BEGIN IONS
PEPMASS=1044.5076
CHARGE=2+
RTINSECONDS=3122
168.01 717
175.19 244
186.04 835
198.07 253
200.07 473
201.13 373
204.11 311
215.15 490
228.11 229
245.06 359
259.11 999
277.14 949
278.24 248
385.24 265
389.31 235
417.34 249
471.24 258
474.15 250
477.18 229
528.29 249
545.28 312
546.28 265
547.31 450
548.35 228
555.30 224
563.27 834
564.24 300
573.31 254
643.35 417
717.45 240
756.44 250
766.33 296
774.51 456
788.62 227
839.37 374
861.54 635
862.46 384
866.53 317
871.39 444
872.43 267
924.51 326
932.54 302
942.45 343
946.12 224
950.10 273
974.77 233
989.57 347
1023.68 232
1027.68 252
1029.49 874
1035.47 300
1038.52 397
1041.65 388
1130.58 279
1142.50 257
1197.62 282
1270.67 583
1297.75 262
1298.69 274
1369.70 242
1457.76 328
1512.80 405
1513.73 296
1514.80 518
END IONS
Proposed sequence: DNGDFKDFIFATVTGVEGR (60%)
Neutral mass: 2087.001 Da
Peak identities: 175.19: y1; 259.11: a3; 385.24: b4-17; 717.45: y7; 1270.67: b11

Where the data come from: Species: Nitrosopumilus maritimus SCM1. Recorded for this sample: strain: SCM1; material: whole cells; medium: trace metal clean medium with 1 mM ammonia. Digestion protease: trypsin. Instrument: Orbitrap Fusion. Fragments were measured at unit resolution, so match them within 0.5 m/z.